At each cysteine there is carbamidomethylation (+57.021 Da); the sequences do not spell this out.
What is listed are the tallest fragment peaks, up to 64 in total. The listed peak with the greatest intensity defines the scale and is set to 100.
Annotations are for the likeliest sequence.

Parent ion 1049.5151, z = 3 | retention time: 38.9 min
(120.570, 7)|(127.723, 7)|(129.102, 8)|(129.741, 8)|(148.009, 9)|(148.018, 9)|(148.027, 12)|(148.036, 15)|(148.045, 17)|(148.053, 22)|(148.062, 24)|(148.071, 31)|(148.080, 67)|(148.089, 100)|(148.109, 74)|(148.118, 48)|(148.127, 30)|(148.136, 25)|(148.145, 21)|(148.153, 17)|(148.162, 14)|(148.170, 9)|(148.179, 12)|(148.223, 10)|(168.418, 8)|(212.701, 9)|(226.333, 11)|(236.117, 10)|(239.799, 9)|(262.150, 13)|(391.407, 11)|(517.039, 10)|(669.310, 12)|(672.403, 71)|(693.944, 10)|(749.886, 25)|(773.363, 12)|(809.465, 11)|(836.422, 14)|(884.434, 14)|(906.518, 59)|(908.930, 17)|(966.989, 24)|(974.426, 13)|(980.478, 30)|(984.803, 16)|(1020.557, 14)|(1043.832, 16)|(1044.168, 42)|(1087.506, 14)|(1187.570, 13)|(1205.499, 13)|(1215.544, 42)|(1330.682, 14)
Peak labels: 262.150 [y2 +SR]; 672.403 [y6]; 809.465 [y7 +H]; 906.518 [y8 +P]; 1020.557 [y9 +N]; 1330.682 [y11 +FY]; 669.310 [b5]; 974.426 [b8 +SMS]; 1087.506 [b9 +L]; 1215.544 [b10 +Q]; 908.930 [b15²⁺]; 1187.570 [y20-NH3²⁺]; 1043.832 [parent-NH3³⁺]; 1044.168 [parent-NH3³⁺ M+1]
ID: RPNWDSMSLQPFNKDFYNPHPTVLSR [fairly confident, 90%]
PTMs: none
Formula: C142H208N40O40S
Calculated mass: 3145.5192 Da
Precursor error: +1.3 ppm
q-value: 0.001

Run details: Proteolysis was carried out with trypsin. Instrument = Orbitrap Fusion.